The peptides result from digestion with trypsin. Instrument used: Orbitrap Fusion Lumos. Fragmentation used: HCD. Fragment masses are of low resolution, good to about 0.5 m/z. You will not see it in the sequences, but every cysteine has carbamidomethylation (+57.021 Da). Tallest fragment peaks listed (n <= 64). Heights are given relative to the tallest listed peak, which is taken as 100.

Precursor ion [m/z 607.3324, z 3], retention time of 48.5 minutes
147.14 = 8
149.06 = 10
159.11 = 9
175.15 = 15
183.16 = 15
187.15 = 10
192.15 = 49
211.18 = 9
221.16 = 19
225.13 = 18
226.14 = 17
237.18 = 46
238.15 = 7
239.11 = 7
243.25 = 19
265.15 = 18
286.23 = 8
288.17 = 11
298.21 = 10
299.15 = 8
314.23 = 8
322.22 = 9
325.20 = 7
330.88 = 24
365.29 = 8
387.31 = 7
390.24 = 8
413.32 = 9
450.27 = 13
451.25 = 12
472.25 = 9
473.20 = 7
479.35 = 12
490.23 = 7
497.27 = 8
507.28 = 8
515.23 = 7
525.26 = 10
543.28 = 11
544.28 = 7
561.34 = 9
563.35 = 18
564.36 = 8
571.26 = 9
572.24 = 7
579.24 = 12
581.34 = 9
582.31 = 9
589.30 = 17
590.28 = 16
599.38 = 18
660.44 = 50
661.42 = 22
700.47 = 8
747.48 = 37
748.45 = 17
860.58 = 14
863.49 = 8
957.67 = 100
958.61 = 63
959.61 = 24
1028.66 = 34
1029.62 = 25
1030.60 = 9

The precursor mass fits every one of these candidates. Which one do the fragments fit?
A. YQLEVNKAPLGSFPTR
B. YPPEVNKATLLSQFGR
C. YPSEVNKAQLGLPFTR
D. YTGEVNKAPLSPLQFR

Choose D, YTGEVNKAPLSPLQFR.

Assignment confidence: 99%
Identified fragments: 175.15 y1, 450.27 y3, 563.35 y4, 660.44 y5, 330.88 y5(2+), 747.48 y6, 860.58 y7, 957.67 y8, 479.35 y8(2+), 1028.66 y9, 579.24 y10(2+), 265.15 b2, 863.49 b8, 237.18 a2, 322.22 y2 or b3, 564.36 y4+i, 661.42 y5+i, 748.45 y6+i, 958.61 y8+i, 1029.62 y9+i